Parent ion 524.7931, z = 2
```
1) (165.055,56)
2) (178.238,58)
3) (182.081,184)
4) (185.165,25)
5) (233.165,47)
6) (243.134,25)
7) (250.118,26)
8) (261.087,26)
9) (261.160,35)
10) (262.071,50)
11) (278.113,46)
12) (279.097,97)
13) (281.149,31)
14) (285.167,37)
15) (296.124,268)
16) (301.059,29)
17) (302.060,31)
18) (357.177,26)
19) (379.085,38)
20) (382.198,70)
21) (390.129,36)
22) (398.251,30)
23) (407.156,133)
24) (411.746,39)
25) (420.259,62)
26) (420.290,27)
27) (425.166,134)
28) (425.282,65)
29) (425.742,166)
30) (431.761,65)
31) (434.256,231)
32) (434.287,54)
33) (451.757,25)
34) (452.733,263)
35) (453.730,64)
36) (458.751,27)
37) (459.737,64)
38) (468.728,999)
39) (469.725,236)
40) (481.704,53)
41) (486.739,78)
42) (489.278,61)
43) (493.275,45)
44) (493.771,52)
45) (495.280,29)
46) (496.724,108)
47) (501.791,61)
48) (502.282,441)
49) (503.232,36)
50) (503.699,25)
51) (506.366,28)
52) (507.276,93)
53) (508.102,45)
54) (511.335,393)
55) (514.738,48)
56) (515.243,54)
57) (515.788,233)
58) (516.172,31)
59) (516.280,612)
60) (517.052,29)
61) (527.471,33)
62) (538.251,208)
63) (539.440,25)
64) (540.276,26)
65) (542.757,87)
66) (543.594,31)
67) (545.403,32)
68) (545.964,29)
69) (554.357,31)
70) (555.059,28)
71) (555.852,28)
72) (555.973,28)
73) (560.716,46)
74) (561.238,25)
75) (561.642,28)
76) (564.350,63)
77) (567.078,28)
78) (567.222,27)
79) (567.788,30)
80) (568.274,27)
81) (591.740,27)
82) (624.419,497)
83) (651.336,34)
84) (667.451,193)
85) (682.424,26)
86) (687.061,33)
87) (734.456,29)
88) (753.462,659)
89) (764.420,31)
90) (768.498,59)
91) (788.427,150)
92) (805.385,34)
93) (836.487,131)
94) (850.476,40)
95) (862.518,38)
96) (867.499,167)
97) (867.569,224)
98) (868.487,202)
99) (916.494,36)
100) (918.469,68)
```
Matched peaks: 182.081: y1, 296.124: y2, 425.166: y3, 538.251: y4, 651.336: y5, 764.420: y6, 489.278: y8++, 285.167: b3, 398.251: b4, 511.335: b5, 624.419: b6, 753.462: b7, 867.499: b8, 434.256: b8++, 278.113: y2-H2O, 279.097: y2-NH3, 407.156: y3-H2O, 451.757: y7-H2O++, 850.476: b8-NH3, 425.742: b8-NH3++, 515.788: parent-H2O++, 516.280: parent-NH3++, 243.134: internal LE, 357.177: internal LEN
Ranking:
* AGRLLLENY	99%
Molecular formula: C47H77N13O14
Monoisotopic mass: 1047.5713 Da
Precursor error: +0.3 ppm
Matched intensity: 43%
Bond coverage: 7 of 8
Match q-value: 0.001
Protein: Ubiquitin-conjugating enzyme E2 S (UBE2S, Q16763)
Residues: 133-141
Organism: Homo sapiens
Precursor neutral mass: 1047.572 Da

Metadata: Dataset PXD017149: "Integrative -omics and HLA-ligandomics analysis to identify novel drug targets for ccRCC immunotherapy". The specimen is from Homo sapiens. Conditions of this sample: material: kidney tumor tissue; clinical group: clear cell renal cell carcinoma. There was no protease digestion in this experiment. Setup: LTQ Orbitrap, CID.